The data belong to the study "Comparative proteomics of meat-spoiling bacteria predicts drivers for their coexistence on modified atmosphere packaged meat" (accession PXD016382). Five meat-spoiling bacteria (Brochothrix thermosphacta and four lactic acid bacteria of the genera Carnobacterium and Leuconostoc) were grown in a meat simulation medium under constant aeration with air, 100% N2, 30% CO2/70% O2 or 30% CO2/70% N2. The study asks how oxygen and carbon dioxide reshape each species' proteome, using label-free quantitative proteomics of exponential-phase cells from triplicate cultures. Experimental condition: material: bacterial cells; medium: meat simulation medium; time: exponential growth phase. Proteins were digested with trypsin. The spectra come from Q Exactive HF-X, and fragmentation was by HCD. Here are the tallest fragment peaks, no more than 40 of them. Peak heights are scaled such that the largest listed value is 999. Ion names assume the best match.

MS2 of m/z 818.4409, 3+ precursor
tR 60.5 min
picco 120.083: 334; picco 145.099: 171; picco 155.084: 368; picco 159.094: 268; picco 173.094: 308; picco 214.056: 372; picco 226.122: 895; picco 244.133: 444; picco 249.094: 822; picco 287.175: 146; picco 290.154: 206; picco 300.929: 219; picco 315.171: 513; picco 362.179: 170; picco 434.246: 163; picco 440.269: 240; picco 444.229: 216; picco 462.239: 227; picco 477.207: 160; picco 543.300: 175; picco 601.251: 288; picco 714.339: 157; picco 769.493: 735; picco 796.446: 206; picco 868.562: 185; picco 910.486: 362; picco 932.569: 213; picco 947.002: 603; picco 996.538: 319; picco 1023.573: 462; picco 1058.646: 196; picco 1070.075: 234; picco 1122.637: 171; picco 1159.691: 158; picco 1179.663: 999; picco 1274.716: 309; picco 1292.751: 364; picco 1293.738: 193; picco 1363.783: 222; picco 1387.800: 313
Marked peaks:
440.269: y4
796.446: y8
910.486: y9 +N
1023.573: y10 +L
1122.637: y11 +V
1179.663: y12 +G
1292.751: y13 +I
1363.783: y14 +A
947.002: y19(2+)
996.538: y20(2+) +V
1070.075: y21(2+) +F
173.094: b2 +AT
244.133: b3 +A
315.171: b4 +A
462.239: b5 +F
155.084: b2-H2O
226.122: b3-H2O
444.229: b5-H2O
543.300: b6-H2O
145.099: a2
287.175: a4
434.246: a5
290.154: int(AAF)
120.083: imm(F)
What it could be:
1. ATAAFVGDDELAIGVLNGAIDHGVK	99%
Calculated mass: 2452.2598 Da
Precursor mass error: +16.7 ppm
Explained intensity: 64%
Backbone bonds with an ion: 13 of 24
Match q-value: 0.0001
From protein: Catabolite control protein A (ccpA, A0AAW9K3S8)
Position in protein: 241-265
Organism: Carnobacterium maltaromaticum
Observed mass: 2452.301 Da
Stretches of unproven order: A1-T2, G7-L11, G18-D21, H22-K25